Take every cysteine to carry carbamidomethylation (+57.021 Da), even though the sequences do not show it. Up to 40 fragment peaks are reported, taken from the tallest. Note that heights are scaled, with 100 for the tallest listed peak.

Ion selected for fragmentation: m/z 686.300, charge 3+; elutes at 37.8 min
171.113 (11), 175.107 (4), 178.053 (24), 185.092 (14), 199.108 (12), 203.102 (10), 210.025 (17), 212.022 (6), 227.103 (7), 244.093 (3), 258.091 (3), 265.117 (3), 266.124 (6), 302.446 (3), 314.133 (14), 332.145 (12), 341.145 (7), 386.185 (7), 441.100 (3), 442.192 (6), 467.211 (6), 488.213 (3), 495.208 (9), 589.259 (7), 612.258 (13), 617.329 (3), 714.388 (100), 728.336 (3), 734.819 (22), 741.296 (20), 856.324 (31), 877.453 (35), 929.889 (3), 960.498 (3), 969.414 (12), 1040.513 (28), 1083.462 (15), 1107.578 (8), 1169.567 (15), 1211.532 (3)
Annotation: 171.113 is a2, 199.108 is b2, 341.145 is int PEN, 386.185 is int PCK, 442.192 is b4, 488.213 is int PENF, 589.259 is b5, 612.258 is y4, 728.336 is int PCKNLD, 734.819 is y11 2+, 741.296 is y5, 856.324 is y6, 929.889 is y14 2+, 969.414 is y7, 1083.462 is y8, 1211.532 is y9
Peptide candidates:
#1 TPENFPCKNLDENYCR - 99%
Elemental formula: C86H129N25O30S2
Theoretical neutral mass: 2055.8779 Da
Intensity explained: 34%
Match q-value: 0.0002
Protein match: Plasminogen (PLG, P00747)
Species: Homo sapiens
Order not shown by the fragments: T1-P2, E3-N4, P6-C7, N13-R16

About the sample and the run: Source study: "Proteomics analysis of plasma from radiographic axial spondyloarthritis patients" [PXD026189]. Species: Homo sapiens. Recorded for this sample: material: depleted plasma; treatment: adalimumab; clinical group: axial spondyloarthritis, responder. Cleaved with trypsin. Which instrument? Q Exactive HF.